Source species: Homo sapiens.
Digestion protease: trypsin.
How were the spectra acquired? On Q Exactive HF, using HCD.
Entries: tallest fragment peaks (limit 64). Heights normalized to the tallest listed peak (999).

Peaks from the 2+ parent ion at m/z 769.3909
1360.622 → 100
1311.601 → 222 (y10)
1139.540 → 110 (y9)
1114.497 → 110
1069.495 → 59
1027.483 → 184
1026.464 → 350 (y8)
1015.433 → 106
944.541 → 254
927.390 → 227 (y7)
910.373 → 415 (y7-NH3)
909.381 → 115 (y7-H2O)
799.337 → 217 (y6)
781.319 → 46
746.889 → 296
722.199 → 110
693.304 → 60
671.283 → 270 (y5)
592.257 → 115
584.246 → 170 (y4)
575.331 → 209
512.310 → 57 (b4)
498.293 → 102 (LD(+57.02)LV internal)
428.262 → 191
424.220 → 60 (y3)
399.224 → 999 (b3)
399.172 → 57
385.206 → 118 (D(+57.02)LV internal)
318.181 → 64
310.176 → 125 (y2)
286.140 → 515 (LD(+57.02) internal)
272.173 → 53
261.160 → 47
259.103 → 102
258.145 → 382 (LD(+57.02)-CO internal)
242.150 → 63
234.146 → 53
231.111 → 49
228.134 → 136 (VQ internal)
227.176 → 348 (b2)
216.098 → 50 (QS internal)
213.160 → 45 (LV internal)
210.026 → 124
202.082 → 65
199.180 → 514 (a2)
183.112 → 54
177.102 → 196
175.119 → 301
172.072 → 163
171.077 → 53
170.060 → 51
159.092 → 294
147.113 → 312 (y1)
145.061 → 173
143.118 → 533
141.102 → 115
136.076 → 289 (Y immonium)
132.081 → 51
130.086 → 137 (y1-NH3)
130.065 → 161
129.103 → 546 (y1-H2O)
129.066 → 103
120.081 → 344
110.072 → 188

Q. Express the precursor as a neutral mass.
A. The expression (m/z − 1.00728) × 2 evaluates to 1536.767 Da.

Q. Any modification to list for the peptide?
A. Yes, report carbamidomethylation on D3 and carbamidomethylation on C9.

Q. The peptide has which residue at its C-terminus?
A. Residue: lysine (K).

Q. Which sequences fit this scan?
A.
#1 LLD(+57.02)LVQQSC(+57.02)NYK (0.90)

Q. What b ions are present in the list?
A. b2, b3 and b4.

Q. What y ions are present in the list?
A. y1, y2, y3, y4, y5, y6, y7, y8, y9 and y10.

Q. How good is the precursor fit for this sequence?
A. The calculated m/z equals 769.3876; accordingly, the error equals +4.3 ppm.